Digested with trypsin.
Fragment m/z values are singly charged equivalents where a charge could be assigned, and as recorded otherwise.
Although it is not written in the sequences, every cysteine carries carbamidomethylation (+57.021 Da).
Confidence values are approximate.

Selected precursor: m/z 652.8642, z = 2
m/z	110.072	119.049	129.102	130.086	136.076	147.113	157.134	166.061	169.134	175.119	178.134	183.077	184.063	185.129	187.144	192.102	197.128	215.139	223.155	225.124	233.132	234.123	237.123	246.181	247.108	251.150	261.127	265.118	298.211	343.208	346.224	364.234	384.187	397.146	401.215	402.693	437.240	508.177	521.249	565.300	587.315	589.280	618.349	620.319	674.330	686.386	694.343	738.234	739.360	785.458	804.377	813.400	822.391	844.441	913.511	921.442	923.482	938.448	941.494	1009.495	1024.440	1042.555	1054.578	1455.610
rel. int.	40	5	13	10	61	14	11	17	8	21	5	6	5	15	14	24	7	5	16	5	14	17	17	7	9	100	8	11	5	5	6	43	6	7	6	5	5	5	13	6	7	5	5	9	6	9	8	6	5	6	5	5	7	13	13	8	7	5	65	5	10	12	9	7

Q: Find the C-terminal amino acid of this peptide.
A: Lysine (K).

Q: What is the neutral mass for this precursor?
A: The m/z less the proton mass (1.00728), all multiplied by 2, is 1303.714 Da.

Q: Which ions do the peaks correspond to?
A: y1+ +K 147.113, y5+ 618.349, y7+ +PE 844.441, y8+ +P 941.494, y9+ +L 1054.578, b2+ +LH 251.150, b3+ +L 364.234, y1-H2O+ 129.102, y1-NH3+ 130.086, y8-H2O+ 923.482, y10-H2O++ 587.315, b3-H2O+ 346.224, a2+ 223.155, int. LPPE 437.240, int. PPELQ 565.300, int. PPELQE 694.343, immonium H 110.072

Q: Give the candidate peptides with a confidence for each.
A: LHLPPELQETK
Estimated confidence: 0.99

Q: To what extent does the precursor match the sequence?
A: The calculated m/z comes out at 652.8641, for an error of +0.2 ppm.

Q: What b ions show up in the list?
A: b2 and b3.

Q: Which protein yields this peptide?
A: Elongator complex protein 4 (LOC118263920, A0A9R0CX06, Spodoptera frugiperda), residues 334 to 344; it is shared, with other genes numbering 1.